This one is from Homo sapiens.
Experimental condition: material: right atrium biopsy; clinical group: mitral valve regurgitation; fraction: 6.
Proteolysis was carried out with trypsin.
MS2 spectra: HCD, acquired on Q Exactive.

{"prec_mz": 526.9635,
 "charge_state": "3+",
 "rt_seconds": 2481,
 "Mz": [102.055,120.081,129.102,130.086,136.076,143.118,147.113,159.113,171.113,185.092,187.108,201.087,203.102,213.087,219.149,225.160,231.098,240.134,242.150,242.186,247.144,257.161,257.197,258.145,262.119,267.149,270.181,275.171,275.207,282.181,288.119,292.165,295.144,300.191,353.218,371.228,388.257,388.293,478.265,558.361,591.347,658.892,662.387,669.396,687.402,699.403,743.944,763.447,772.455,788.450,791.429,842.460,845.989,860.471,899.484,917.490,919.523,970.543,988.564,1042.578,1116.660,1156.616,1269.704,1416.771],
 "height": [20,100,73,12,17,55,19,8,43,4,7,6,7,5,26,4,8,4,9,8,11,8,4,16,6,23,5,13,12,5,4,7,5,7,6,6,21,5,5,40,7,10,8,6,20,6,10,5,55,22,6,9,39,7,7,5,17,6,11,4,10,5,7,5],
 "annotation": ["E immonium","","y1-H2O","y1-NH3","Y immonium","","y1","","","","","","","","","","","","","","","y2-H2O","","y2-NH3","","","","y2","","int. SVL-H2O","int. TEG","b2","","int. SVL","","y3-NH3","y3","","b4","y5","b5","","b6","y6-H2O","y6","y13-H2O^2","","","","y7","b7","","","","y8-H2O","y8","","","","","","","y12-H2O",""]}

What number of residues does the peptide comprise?
14 residues in total.

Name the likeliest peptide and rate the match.
  YKSVLAETEGILQK [0.99]

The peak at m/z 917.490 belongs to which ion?
The peak at m/z 917.490 is assigned to y8, which represents the last 8 residues (ETEGILQK), charge 1+.

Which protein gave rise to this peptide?
Kinectin (KTN1, Q86UP2), residues 1139 to 1152.